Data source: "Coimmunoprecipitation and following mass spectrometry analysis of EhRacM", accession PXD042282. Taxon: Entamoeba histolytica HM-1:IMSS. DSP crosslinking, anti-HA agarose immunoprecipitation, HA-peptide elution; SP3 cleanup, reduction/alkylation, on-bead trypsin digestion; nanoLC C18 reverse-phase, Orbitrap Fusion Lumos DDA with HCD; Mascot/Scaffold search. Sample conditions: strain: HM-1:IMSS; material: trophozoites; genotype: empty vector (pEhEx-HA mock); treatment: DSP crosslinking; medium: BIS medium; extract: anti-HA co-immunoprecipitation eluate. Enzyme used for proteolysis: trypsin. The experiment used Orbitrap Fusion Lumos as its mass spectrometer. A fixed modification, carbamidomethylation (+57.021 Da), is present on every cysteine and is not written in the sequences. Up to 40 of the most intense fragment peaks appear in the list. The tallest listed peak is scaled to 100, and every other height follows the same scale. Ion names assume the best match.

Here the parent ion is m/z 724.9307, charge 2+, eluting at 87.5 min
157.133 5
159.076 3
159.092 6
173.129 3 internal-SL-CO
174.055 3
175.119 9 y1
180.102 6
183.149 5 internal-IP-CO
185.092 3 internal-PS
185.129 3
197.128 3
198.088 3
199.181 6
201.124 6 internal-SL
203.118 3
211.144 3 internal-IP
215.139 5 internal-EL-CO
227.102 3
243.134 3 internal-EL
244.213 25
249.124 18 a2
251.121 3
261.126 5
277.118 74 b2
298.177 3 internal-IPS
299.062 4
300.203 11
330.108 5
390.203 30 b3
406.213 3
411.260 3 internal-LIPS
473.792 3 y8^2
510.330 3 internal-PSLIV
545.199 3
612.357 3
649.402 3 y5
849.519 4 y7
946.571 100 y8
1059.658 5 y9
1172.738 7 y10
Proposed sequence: FELIPSLIVVYR
Conf.: very strong, 99%
Could also be: none close
PTMs: none; Mass error: +2.0 ppm; Explained intensity: 74%; Neutral mass: 1447.847 Da; Residues whose order the peaks leave open: F1-E2, S6-L7, I8-Y11